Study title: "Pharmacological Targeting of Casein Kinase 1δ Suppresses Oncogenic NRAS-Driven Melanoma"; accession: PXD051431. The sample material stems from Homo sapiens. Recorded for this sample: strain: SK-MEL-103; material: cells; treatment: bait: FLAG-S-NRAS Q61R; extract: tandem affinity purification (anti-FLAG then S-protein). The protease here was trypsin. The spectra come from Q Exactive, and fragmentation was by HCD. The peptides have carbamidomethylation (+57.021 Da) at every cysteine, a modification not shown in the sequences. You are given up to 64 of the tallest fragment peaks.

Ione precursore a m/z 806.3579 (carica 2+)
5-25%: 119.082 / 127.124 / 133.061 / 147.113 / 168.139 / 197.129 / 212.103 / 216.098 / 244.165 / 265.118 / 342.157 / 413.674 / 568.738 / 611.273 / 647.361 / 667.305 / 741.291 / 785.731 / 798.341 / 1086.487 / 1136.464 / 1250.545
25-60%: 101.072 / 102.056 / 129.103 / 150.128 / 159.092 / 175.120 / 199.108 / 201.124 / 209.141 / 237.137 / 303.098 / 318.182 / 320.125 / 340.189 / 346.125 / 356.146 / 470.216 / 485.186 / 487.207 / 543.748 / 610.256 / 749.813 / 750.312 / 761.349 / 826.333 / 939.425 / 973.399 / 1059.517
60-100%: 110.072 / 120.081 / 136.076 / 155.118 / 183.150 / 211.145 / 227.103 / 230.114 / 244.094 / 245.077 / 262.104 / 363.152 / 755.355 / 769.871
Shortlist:
1. LPEEEFGHFYTQD [very strong]
Modifications: none; Theoretical neutral mass: 1610.6889 Da; Bonds covered: 7 of 12; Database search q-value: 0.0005; Order taken from the database: E4-H8, Q12-D13
Fragment annotation: immonium Q 101.07; immonium E 102.06; immonium H 110.07; immonium F 120.08; immonium Y 136.08; a2 183.15; b2 211.15; y2-H2O 244.09; y2-NH3 245.08; y2 262.10; b3 340.19; FGH internal 342.16; y3-NH3 346.13; PEE internal 356.15; y3 363.15; b8(2+) 470.22; PEEE internal 485.19; b9(2+) 543.75; y12(2+) 749.81; y12(2+) M+1 750.31; b8 939.43; b9 1086.49